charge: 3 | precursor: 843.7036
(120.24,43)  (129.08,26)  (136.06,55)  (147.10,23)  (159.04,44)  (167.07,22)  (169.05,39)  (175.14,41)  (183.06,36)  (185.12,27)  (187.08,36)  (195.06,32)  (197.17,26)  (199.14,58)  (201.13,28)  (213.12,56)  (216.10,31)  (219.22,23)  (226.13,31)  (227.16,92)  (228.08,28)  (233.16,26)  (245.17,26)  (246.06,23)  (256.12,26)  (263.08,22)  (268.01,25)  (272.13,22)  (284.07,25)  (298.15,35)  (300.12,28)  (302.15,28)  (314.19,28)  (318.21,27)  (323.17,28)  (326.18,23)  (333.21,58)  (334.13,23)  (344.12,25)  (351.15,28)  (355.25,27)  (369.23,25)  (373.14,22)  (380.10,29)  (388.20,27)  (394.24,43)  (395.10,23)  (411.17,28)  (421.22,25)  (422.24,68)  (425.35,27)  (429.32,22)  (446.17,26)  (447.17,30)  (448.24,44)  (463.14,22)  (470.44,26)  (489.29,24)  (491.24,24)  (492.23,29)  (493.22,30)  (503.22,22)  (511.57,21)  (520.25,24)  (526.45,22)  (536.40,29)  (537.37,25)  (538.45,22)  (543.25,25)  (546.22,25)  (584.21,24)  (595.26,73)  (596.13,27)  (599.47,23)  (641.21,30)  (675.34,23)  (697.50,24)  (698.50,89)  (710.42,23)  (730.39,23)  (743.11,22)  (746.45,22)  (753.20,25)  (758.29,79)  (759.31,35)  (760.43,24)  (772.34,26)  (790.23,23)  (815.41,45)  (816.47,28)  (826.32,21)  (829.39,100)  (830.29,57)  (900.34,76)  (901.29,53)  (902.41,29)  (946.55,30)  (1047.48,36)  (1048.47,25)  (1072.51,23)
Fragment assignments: 120.24 is immonium F, 136.06 is immonium Y, 175.14 is y1, 199.14 is a2, 227.16 is b2, 298.15 is b3, 333.21 is y3, 448.24 is y4, 492.23 is b5-H2O, 595.26 is y5, 596.13 is y5 iso1, 758.29 is y6, 759.31 is y6 iso1, 815.41 is b14++, 829.39 is y7, 830.29 is y7 iso1, 900.34 is y8, 901.29 is y8 iso1, 1047.48 is y9, 1048.47 is y9 iso1
Match: ILAPDMFTESDDM[+15.9949]FAAYFDSAR (0.75); or ILAPDM[+15.9949]FTESDDMFAAYFDSAR (0.20)
Species: Mus musculus
Precursor neutral mass: 2528.089 Da

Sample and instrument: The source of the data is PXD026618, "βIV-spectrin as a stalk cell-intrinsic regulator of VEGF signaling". Species of origin: Mus musculus. The sample: material: endothelial cells. The instrument in this experiment was Orbitrap Fusion Lumos. MS2 resolution: low (0.5 m/z tolerance).